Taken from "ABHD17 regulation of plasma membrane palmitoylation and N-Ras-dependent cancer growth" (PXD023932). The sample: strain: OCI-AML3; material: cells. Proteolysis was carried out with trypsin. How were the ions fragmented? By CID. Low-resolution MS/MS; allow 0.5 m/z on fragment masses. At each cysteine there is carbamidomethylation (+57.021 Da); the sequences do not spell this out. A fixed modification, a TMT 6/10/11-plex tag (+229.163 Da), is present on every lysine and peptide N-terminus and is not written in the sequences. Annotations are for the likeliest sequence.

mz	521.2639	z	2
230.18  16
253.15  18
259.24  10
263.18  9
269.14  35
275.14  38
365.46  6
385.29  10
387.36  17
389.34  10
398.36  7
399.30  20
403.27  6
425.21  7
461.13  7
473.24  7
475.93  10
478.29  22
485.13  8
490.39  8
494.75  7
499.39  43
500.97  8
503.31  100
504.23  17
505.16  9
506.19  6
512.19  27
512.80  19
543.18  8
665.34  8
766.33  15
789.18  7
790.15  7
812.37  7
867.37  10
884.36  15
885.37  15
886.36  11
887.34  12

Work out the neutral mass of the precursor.
Take the m/z, subtract 1.00728, multiply what remains by 2, and you get 1040.513 Da.

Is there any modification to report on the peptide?
None.

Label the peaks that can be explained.
512.19: precursor-18(2+), 478.29: y4, 766.33: b5, 867.37: b6, 259.24: y2-17, 665.34: b4, 461.13: y4-17

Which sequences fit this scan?
* SSCTTTR, 98%